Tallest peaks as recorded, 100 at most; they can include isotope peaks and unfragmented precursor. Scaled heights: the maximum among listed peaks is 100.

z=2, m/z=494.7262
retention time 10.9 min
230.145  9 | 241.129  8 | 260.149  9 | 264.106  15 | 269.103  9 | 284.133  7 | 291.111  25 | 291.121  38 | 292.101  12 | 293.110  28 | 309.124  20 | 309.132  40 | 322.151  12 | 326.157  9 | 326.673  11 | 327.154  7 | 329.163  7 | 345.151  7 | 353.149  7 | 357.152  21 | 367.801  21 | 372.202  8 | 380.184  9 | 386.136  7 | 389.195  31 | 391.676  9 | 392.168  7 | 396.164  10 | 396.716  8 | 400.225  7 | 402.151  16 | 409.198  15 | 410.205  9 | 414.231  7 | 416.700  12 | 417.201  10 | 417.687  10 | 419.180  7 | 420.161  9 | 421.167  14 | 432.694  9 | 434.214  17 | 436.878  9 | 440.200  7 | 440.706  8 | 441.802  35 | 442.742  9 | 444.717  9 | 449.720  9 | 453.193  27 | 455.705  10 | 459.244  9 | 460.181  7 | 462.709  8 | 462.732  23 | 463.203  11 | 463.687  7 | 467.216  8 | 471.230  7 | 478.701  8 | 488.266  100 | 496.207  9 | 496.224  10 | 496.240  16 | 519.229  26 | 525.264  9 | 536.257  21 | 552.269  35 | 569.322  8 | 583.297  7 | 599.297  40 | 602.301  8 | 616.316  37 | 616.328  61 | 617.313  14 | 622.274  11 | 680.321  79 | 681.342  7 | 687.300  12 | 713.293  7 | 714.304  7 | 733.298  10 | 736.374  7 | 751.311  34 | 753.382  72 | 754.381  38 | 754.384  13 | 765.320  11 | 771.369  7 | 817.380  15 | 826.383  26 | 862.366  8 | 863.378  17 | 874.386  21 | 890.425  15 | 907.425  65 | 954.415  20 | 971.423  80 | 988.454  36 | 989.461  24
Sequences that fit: {"GNHQVMM(+15.99)R": "medium", "GNHQVM(+15.99)MR": "very low"}
The site of the modification is ambiguous.
Source protein: Aconitate hydratase (acnA, A0A0H3CE29) | Precursor neutral mass: 987.438 Da
Annotation (first sequence):
488.266 y4-CH4SO
680.321 y5
753.382 y6-CH4SO
309.132 b3
291.121 b3-H2O
754.381 y6-CH4SO isotope
552.269 y4
389.195 y3-CH4SO
453.193 y3
519.229 b5-NH3
536.257 b5
817.380 y6
409.198 y6++
754.384 y6-CH4SO isotope
322.151 y2
292.101 b3-NH3
420.161 b4-NH3
419.180 b4-H2O

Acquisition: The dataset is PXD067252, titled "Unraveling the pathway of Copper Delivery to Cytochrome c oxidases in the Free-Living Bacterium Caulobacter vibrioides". Species: Caulobacter vibrioides NA1000. The study examines how Caulobacter vibrioides delivers copper to its aa3-type and cbb3-type cytochrome c oxidases, including the roles of the FixI ATPase, the PccA chaperone, CtaG and the outer membrane receptor TccA. Label-free proteomics compared whole-cell proteomes of wild type and Cu-trafficking or oxidase mutants, and of cells grown aerobically or microaerobically in PYE medium. Conditions of this sample: strain: NA1000; material: whole cells. The protease here was trypsin. The spectra were recorded on timsTOF Pro.